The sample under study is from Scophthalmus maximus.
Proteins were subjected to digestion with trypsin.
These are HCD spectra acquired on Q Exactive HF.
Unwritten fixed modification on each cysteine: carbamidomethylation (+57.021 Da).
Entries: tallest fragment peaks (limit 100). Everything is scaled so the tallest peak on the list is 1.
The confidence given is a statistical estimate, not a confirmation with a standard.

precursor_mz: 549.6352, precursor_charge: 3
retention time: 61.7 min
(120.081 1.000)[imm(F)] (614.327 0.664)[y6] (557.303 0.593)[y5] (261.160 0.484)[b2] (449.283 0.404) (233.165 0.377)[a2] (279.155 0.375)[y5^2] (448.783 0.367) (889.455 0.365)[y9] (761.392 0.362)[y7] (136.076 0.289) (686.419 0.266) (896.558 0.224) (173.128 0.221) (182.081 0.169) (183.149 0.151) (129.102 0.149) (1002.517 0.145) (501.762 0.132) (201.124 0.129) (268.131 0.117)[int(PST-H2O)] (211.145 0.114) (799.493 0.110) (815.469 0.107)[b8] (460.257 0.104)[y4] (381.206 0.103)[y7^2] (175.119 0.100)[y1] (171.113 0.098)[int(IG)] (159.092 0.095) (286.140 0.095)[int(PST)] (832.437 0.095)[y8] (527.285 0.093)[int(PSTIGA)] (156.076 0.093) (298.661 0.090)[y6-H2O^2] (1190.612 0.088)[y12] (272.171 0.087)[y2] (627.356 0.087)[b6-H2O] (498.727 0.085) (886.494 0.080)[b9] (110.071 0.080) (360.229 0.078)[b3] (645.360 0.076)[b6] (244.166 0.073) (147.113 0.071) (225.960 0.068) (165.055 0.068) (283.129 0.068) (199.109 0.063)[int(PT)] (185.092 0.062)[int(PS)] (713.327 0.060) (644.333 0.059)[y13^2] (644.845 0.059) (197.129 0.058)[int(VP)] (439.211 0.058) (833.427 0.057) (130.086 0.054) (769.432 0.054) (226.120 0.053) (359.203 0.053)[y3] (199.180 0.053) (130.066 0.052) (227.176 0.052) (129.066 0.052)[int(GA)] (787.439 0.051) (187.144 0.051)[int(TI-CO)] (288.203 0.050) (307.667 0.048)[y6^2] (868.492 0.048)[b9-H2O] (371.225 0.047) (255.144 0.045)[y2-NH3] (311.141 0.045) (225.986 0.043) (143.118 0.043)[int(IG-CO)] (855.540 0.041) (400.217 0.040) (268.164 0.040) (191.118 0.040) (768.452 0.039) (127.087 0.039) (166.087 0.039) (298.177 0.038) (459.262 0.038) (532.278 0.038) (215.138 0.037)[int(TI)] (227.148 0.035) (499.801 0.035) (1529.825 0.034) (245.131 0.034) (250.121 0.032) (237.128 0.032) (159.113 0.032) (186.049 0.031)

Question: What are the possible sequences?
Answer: LFVPSTIGAFGPTSPR
Est. probability: 99%
Not ruled out: none in contention